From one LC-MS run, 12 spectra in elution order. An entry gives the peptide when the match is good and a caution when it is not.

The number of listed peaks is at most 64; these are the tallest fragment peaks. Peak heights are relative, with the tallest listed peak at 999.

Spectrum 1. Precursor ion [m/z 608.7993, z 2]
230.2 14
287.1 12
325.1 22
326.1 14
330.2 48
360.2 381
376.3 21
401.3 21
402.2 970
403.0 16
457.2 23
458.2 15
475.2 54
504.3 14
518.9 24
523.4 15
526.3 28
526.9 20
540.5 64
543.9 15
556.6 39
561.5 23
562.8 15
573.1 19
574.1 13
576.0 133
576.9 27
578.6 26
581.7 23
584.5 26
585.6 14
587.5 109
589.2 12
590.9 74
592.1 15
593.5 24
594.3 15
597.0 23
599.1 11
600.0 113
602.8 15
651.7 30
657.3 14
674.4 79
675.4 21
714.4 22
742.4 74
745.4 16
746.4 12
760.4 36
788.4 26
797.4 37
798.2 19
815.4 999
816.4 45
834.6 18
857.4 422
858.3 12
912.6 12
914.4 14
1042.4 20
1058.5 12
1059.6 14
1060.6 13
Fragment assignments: y3 +GQR (360.2), y4 +N(+0.98) (475.2), y7 +PGW (815.4), b2 +(+229.16)-GD (402.2), b5 +PGW (742.4), b6 +N(+0.98) (857.4), b8 +GQ (1042.4), y7-18 (797.4), a5 (714.4), precursor-18(2+) (600.0), b2 M+1 (403.0), y7-18 M+1 (798.2), y7 M+1 (816.4), b6 M+1 (858.3)
ID: (+229.16)-GDPGWN(+0.98)GQR
ID confidence: 95%
Modified residues: a TMT 6/10/11-plex tag on the N-terminus and deamidation on N6
Precursor mass error: +0.4 ppm
Observed mass: 1215.584 Da

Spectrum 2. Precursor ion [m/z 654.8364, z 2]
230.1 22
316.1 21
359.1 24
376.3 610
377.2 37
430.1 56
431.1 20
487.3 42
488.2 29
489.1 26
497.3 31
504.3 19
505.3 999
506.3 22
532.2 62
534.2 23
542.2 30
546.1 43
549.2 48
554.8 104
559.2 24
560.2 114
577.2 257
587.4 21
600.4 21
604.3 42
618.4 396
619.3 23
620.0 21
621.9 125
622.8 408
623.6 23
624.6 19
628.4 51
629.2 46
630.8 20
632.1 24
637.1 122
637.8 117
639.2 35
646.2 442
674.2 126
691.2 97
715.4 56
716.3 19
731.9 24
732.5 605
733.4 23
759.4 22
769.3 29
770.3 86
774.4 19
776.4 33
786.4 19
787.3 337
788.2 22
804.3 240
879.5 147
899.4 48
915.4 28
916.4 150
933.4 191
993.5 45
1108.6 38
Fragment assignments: y1 +K(+229.16) (376.3), y2 +E (505.3), y3 +L (618.4), y4 +N (732.5), y5 +F (879.5), y6 +N (993.5), y6(2+) (497.3), y7 +D (1108.6), y7(2+) (554.8), b3 +AED (316.1), b4 +N (430.1), b5 +F (577.2), b6 +N (691.2), b7 +L (804.3), b8 +E (933.4), y2-18 (487.3), y3-18 (600.4), y4-17 (715.4), b5-18 (559.2), b5-17 (560.2), b6-17 (674.2), b7-18 (786.4), b7-17 (787.3), b8-18 (915.4), b8-17 (916.4), a7 (776.4), precursor-18(2+) (646.2), y1 M+1 (377.2), b4 M+1 (431.1), y2 M+1 (506.3), y4-17 M+1 (716.3), y4 M+1 (733.4), b7-17 M+1 (788.2)
ID: AEDNFNLEK(+229.16)
ID confidence: 99%
Modified residues: a TMT 6/10/11-plex tag on K9
Precursor mass error: +1.7 ppm
Observed mass: 1307.658 Da

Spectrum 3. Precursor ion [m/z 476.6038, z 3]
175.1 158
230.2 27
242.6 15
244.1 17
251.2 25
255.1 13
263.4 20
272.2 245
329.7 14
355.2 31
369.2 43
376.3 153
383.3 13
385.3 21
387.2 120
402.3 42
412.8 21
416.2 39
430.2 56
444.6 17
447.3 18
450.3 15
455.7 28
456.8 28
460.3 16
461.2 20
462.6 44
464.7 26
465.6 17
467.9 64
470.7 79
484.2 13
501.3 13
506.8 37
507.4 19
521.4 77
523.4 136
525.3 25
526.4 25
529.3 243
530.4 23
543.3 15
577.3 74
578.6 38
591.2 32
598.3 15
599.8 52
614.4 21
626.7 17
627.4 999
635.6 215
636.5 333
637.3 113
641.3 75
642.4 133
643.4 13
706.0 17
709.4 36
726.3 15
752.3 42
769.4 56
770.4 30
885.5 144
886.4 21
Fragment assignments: y1 +R (175.1), y3 +PD (387.2), y4 +R (543.3), y4(2+) (272.2), y8(2+) (506.8), b1 +(+229.16)-W (416.2), b2 +L (529.3), b3 +I (642.4), b5 +QD (885.5), b6(2+) +R (521.4), b8(2+) +PD (627.4), y3-18 (369.2), y4-18 (525.3), y5-17 (641.3), y6-17 (769.4), a3 (614.4), b2 M+1 (530.4), b3 M+1 (643.4), b5 M+1 (886.4)
ID: (+229.16)-WLIQDRPDR
ID confidence: 99%
Modified residues: a TMT 6/10/11-plex tag on the N-terminus
Precursor mass error: +0.8 ppm
Observed mass: 1426.790 Da

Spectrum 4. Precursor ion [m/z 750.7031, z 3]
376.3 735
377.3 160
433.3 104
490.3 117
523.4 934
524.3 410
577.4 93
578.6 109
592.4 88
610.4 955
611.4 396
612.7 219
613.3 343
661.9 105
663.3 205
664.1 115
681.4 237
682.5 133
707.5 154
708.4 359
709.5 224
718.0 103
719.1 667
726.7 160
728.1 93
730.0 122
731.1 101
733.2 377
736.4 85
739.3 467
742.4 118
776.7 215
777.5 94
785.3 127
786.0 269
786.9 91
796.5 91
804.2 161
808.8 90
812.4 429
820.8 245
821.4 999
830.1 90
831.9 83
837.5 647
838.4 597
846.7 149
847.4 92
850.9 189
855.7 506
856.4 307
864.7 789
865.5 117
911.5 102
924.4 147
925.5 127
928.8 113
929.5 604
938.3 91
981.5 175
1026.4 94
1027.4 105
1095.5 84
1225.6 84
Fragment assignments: y1 +K(+229.16) (376.3), y2 +F (523.4), y3 +S (610.4), y4 +A (681.4), y5 +D (796.5), y6 +D (911.5), y7 +D (1026.4), y8(2+) +E (578.6), y11(2+) +SGN (707.5), b5 (708.4), b6 +E (837.5), b7 +S (924.4), b8 +G (981.5), b9 +N (1095.5), b10(2+) +E (613.3), b12(2+) +DD (728.1), b15(2+) +DAS (864.7), b16(2+) +F (938.3), b4-18 (577.4), b12-18(2+) (719.1), b15-18(2+) (855.7), y1 M+1 (377.3), y2 M+1 (524.3), y3 M+1 (611.4), y4 M+1 (682.5)
ID: (+229.16)-PGPNIESGNEDDDASFK(+229.16)
ID confidence: 99%
Modified residues: a TMT 6/10/11-plex tag on the N-terminus and a TMT 6/10/11-plex tag on K17
Precursor mass error: +0.9 ppm
Observed mass: 2249.087 Da

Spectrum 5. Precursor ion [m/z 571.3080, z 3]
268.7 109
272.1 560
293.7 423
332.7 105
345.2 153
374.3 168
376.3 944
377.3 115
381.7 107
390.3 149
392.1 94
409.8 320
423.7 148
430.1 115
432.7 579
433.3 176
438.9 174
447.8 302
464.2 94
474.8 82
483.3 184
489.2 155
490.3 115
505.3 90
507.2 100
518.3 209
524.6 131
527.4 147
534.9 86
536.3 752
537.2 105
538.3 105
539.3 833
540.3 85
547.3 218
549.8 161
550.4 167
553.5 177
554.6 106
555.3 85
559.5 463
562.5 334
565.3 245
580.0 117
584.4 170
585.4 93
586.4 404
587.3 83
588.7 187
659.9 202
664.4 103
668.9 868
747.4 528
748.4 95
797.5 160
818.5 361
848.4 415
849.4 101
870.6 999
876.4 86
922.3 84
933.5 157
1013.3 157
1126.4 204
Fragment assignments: y1 +K(+229.16) (376.3), y2 +C(+57.02) (536.3), y2(2+) (268.7), y3 +Q (664.4), y3(2+) (332.7), y4(2+) +N(+0.98) (390.3), y5(2+) +D (447.8), y6(2+) +A (483.3), b3 +(+229.16)-ALL (527.4), b4 +G (584.4), b5 +Y (747.4), b5(2+) (374.3), b6 +A (818.5), b6(2+) (409.8), b7 +D (933.5), b9(2+) +N(+0.98)Q (588.7), b10(2+) +C(+57.02) (668.9), y2-18 (518.3), b9-18(2+) (580.0), b10-18(2+) (659.9), y1 M+1 (377.3), y2 M+1 (537.2), b5 M+1 (748.4)
ID: (+229.16)-ALLGYADN(+0.98)QC(+57.02)K(+229.16)
ID confidence: 98%
Modified residues: a TMT 6/10/11-plex tag on the N-terminus, deamidation on N8, carbamidomethylation on C10 and a TMT 6/10/11-plex tag on K11
Precursor mass error: +0.3 ppm
Observed mass: 1710.902 Da

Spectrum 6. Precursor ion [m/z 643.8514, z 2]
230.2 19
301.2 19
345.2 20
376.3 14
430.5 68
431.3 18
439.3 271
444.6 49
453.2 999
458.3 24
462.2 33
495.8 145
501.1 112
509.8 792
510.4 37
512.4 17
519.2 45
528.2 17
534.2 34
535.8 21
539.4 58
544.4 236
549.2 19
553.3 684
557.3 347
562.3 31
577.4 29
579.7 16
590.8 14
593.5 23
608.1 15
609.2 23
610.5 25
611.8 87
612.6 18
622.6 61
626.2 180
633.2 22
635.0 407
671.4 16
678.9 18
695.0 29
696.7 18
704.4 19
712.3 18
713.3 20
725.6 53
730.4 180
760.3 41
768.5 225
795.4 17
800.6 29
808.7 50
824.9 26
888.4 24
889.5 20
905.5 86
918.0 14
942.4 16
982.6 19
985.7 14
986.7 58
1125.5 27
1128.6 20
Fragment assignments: y4 (519.2), y5 +N (633.2), y6 +P (730.4), b2 +(+229.16)-DL (458.3), b3 +V (557.3), b5 +PN (768.5), b6 +H (905.5), b6(2+) (453.2), b7(2+) +L (509.8), b8(2+) +S (553.3), y6-17 (713.3), b3-18 (539.4), b6-17 (888.4), b8-18(2+) (544.4), precursor-18(2+) (635.0)
ID: (+229.16)-DLVPNHLSY
ID confidence: 99%
Modified residues: a TMT 6/10/11-plex tag on the N-terminus
Precursor mass error: +1.0 ppm
Observed mass: 1285.688 Da

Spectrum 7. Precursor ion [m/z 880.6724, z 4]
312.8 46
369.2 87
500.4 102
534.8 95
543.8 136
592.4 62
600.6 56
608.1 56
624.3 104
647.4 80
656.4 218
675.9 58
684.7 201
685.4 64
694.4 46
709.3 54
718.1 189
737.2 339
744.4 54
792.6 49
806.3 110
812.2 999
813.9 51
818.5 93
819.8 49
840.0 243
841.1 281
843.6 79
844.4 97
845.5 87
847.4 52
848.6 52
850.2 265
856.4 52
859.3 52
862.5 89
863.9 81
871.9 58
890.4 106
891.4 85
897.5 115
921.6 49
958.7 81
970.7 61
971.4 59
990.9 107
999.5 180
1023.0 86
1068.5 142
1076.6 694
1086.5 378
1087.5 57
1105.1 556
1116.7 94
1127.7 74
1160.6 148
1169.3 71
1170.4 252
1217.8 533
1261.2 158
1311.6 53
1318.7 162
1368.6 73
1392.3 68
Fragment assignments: y7 (847.4), y13(2+) (694.4), y16(2+) +GPH (840.0), y17(2+) +N(+0.98) (897.5), y20(2+) +PNF (1076.6), y20(3+) (718.1), y21(2+) +G (1105.1), y22(2+) +Q (1169.3), y23(2+) +P (1217.8), y24(2+) +S (1261.2), y24(3+) (841.1), y25(2+) +D (1318.7), y26(2+) +F (1392.3), b3 +(+229.16)-HEQ (624.3), b3(2+) (312.8), b4(2+) +I (369.2), b6 +FD (999.5), b6(2+) (500.4), b7 +S (1086.5), b7(2+) (543.8), b8(2+) +P (592.4), b9 +Q (1311.6), b9(2+) (656.4), b10 +G (1368.6), b10(2+) (684.7), b13(2+) +PNF (863.9), b14(2+) +N(+0.98) (921.6), b7-18 (1068.5), y21(3+) or b4 (737.2), b7 M+1 (1087.5)
ID: (+229.16)-HEQIFDSPQGPNFN(+0.98)GPHGPGNQSFSNPLNR
ID confidence: 85%
Modified residues: a TMT 6/10/11-plex tag on the N-terminus and deamidation on N14
Precursor mass error: +1.4 ppm
Observed mass: 3518.660 Da

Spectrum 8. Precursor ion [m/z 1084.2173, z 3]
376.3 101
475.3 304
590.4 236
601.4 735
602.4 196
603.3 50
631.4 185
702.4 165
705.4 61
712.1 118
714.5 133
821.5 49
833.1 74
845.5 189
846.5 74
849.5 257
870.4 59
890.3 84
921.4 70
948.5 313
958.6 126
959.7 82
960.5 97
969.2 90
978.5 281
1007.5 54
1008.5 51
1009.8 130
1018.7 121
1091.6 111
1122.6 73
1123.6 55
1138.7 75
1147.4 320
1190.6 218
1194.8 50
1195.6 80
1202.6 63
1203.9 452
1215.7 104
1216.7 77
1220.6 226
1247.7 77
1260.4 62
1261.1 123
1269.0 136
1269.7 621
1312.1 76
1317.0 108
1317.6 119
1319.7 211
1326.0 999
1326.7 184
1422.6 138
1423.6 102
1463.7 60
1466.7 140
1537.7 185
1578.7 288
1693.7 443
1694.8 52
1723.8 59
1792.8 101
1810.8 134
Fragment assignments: y1 +K(+229.16) (376.3), y4 +PAG (601.4), y5 +I (714.5), y6 +M (845.5), y7 +I (958.6), y9 +QE (1215.7), b7 (870.4), b8 +H (1007.5), b12 (1422.6), b12(2+) (712.1), b15(2+) +GGQ (833.1), b16(2+) +N (890.3), b18(2+) +GT (969.2), b19(2+) +V (1018.7), b21(2+) +QE (1147.4), b22(2+) +I (1203.9), b23(2+) +M (1269.0), b24(2+) +I (1326.0), y23-18(2+) (1319.7), b6-18 (705.4), b19-18(2+) (1009.8), b24-18(2+) or b24-17(2+) (1317.0), y4 M+1 (602.4), y6 M+1 (846.5), y7 M+1 (959.7), y9 M+1 (1216.7), b12 M+1 (1423.6)
ID: (+229.16)-GGPPGQFHDNAN(+0.98)GGQNGTVQEIMIPAGK(+229.16)
ID confidence: 60%
Close rivals: (+229.16)-GGPPGQFHDN(+0.98)ANGGQNGTVQEIMIPAGK(+229.16), 10%
Observed mass: 3249.630 Da

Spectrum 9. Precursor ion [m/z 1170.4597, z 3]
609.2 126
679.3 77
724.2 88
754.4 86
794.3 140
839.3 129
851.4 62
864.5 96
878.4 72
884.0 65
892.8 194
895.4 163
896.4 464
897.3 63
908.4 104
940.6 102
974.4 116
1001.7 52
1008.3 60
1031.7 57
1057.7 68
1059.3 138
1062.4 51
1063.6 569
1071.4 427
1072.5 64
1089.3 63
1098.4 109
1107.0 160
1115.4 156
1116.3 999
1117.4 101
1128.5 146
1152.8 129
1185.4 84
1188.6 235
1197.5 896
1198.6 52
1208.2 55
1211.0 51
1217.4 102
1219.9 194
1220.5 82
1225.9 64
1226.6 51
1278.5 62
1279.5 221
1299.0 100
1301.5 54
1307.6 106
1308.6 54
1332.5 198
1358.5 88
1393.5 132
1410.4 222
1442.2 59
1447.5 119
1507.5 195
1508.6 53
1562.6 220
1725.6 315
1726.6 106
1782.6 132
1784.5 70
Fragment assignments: y5 (609.2), y6 +D (724.2), y7 +N(+0.98) (839.3), y8 +G (896.4), y9 +Y (1059.3), y10 +G (1116.3), y11 +Y (1279.5), y12 +N (1393.5), y13 +N (1507.5), y13(2+) (754.4), y15(2+) +GY (864.5), y16 +G (1784.5), y16(2+) (892.8), y17(2+) +Y (974.4), y19(2+) +DD (1089.3), y22(2+) +GGF (1219.9), y23(2+) +Y (1301.5), y25(2+) +GG (1358.5), b5 (679.3), b6 +D (794.3), b7 +G (851.4), b8 +G (908.4), b9 +Y (1071.4), b10 +G (1128.5), b11 +G (1185.4), b12 +F (1332.5), b13 +D (1447.5), b14 +D (1562.6), b15 +Y (1725.6), b16 +G (1782.6), b21(2+) (1197.5), b22(2+) +G (1225.9), b23(2+) +Y (1307.6), y8-18 (878.4), y10-18 (1098.4), y16-18(2+) (884.0), y22-18(2+) (1211.0), b20-18(2+) (1107.0), b21-18(2+) (1188.6), b26-18(2+) (1442.2), y8 M+1 (897.3), b9 M+1 (1072.5), y10 M+1 (1117.4), y13 M+1 (1508.6), b15 M+1 (1726.6)
ID: (+229.16)-GGDGYDGGYGGFDDYGGYNNYGYGN(+0.98)DGFDDR
ID confidence: 95%
Modified residues: a TMT 6/10/11-plex tag on the N-terminus and deamidation on N25
Precursor mass error: +2.0 ppm
Observed mass: 3508.357 Da

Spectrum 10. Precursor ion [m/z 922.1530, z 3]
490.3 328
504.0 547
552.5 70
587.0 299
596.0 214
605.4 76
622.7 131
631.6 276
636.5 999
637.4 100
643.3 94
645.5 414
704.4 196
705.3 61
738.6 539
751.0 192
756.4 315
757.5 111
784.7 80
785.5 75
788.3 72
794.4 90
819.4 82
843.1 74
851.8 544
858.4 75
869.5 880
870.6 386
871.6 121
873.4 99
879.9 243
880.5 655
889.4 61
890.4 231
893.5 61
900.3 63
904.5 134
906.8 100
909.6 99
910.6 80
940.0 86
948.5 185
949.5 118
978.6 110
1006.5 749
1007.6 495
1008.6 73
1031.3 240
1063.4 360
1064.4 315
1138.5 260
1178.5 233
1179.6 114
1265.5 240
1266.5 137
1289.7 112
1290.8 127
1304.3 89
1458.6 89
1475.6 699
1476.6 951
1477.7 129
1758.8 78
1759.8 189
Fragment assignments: y2 +NK(+229.16) (490.3), y3 +D (605.4), y4 +V (704.4), y5 +D (819.4), y7 +DE (1063.4), y8 +N(+0.98) (1178.5), y9 +S (1265.5), y11 +PI (1475.6), y11(2+) (738.6), y12(2+) +V (788.3), y14 +PS (1758.8), y14(2+) (879.9), b4 (643.3), b5 +L (756.4), b6 +L (869.5), b7 +H (1006.5), b7(2+) (504.0), b8(2+) +P (552.5), b9(2+) +S (596.0), b10 +V (1289.7), b10(2+) (645.5), b13(2+) +PIS (794.4), b14(2+) +N(+0.98) (851.8), b17(2+) +DED (1031.3), y11-17 (1458.6), b10-18(2+) (636.5), a7 (978.6), y6 or y15(2+) (948.5), y4 M+1 (705.3), b5 M+1 (757.5), b6 M+1 (870.6), b7 M+1 (1007.6), y8 M+1 (1179.6), y9 M+1 (1266.5)
ID: (+229.16)-EIGNLLHPSVPISN(+0.98)DEDVDNK(+229.16)
ID confidence: 95%
Modified residues: a TMT 6/10/11-plex tag on the N-terminus, deamidation on N14 and a TMT 6/10/11-plex tag on K21
Precursor mass error: +1.4 ppm
Observed mass: 2763.437 Da

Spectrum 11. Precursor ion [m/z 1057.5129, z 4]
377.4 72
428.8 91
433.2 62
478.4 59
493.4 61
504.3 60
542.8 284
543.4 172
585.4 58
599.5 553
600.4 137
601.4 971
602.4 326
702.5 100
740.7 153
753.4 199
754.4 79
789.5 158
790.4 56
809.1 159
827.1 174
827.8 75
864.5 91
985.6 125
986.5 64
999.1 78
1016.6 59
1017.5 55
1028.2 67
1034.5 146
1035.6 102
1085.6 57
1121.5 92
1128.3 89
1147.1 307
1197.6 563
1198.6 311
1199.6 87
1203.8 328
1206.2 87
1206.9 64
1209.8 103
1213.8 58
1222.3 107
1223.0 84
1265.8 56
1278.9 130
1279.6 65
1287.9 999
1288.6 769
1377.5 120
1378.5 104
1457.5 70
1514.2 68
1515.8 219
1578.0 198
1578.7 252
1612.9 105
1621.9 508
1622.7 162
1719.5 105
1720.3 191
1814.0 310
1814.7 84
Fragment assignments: y2 +GK(+229.16) (433.2), y3 +A (504.3), y4 +P (601.4), y5 +T (702.5), y6 +S (789.5), y8 +PV (985.6), y8(2+) (493.4), y15(2+) (827.1), y28(2+) (1515.8), b5(2+) (428.8), b6(2+) +V (478.4), b7(2+) +E (542.8), b8 +I (1197.6), b8(2+) (599.5), b11(2+) +PGQ (740.7), b18(2+) (1128.3), b21(2+) +STM (1287.9), b25(2+) (1457.5), b27(2+) +LE (1578.7), b28(2+) +S (1621.9), b30(2+) +PV (1720.3), b32(2+) +ST (1814.0), b20-18(2+) (1213.8), b28-18(2+) (1612.9), b20(2+) or y22-18(2+) (1223.0), y4 M+1 (602.4), y6 M+1 (790.4), b8 M+1 (1198.6)
ID: (+229.16)-THLC(+57.02)DVEIPGQGPMC(+57.02)ESN(+0.98)STMPGPSLESPVSTPAGK(+229.16)
ID confidence: 30%
Close rivals: (+229.16)-THLC(+57.02)DVEIPGQ(+0.98)GPMC(+57.02)ESNSTMPGPSLESPVSTPAGK(+229.16), 25%; (+229.16)-THLC(+57.02)DVEIPGQGPMC(+57.02)ESNSTMPGPSLESPVSTPAGK(+229.16) with an M+1 precursor, 25%
Observed mass: 4226.022 Da

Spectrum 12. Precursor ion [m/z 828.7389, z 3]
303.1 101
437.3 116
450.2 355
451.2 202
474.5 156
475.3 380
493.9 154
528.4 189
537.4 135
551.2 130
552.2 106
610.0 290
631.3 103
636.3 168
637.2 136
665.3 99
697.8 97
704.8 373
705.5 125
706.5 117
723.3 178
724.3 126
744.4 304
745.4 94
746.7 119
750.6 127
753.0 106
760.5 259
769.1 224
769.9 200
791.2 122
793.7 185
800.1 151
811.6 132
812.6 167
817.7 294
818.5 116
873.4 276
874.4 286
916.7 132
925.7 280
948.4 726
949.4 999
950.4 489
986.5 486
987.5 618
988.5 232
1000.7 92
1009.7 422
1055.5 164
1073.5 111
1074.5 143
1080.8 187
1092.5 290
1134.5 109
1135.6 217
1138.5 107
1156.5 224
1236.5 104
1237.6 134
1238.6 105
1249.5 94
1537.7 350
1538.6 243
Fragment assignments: y2 +QR (303.1), y3 +F (450.2), y4 +W (636.3), y5 +S (723.3), y7 +PQ (948.4), y9 +GE (1134.5), b5 (631.3), b6 +L (744.4), b7 +E (873.4), b8 +I (986.5), b8(2+) (493.9), b9 +S (1073.5), b9(2+) (537.4), b10 +Y (1236.5), b12(2+) +NG (704.8), b13(2+) +E (769.1), b9-18 (1055.5), b10-18(2+) (610.0), b6 M+1 (745.4)
ID: (+229.16)-N(+0.98)GASALEISYNGEPQSWFQR
ID confidence: 95%
Modified residues: a TMT 6/10/11-plex tag on the N-terminus and deamidation on N1
Precursor mass error: +1.2 ppm
Observed mass: 2483.195 Da

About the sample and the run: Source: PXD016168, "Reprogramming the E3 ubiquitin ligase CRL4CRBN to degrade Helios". The analysed material came from Homo sapiens. Sample conditions: run type: fraction series; strain: Jurkat; material: cells; health: T-cell acute lymphoblastic leukemia cell line; time: 4 hours; tmt channels: vehicle (DMSO) x3, ALV1 1 µM, ALV2 1 µM; fraction: 4. Enzymatic digestion was performed using trypsin. Instrument = Orbitrap Fusion Lumos; fragmentation = CID. Expect fragment mass errors of up to 0.5 m/z.